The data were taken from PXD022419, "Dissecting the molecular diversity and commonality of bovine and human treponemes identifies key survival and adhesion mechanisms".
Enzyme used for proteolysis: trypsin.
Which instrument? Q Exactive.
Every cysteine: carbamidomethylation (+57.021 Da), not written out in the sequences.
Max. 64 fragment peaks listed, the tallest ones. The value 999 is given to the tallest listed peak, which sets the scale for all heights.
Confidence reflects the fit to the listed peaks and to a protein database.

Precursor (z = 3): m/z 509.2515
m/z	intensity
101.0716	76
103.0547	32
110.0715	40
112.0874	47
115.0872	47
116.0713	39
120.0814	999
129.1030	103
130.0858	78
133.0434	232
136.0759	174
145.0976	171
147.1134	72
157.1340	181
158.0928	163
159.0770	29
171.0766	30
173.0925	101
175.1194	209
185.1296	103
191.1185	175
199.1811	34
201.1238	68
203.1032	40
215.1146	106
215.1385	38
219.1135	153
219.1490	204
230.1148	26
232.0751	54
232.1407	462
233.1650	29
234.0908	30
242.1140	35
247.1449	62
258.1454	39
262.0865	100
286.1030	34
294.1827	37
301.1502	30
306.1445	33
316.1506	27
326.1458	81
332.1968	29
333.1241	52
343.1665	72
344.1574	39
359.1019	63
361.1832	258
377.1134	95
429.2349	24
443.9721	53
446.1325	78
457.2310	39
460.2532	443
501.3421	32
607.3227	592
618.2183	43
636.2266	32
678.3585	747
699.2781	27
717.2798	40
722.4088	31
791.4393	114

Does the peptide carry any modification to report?
No reportable modification.

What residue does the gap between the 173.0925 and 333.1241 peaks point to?
Gap 160.0316: cysteine (C) with carbamidomethylation, residue mass 160.0306.

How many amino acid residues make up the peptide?
14 residues in total.

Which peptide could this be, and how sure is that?
TACTDSVIAFVEGR (0.99)

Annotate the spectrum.
175.12 -> y1+ | 232.14 -> y2+ | 361.18 -> y3+ | 460.25 -> y4+ | 607.32 -> y5+ | 678.36 -> y6+ | 791.44 -> y7+ | 173.09 -> b2+ | 333.12 -> b3+ | 636.23 -> b6+ | 158.09 -> y1-NH3+ | 215.11 -> y2-NH3+ | 344.16 -> y3-NH3+ | 618.22 -> b6-H2O+ | 145.10 -> a2+ | 157.13 -> internal IA-CO | 185.13 -> internal IA | 191.12 -> internal AF-CO | 219.11 -> internal AF | 219.15 -> internal FV-CO | 232.08 -> internal AC | 234.09 -> internal CT-CO | 247.14 -> internal FV | 262.09 -> internal CT | 332.20 -> internal IAF | 359.10 -> internal CTD-H2O | 377.11 -> internal CTD | 112.09 -> immonium R-NH3 | 120.08 -> immonium F | 133.04 -> immonium C(cam)

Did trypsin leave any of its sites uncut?
Missed sites: 0.

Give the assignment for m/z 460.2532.
The annotation at m/z 460.2532 is y4+, which stands for the last 4 residues (VEGR), charge 1+.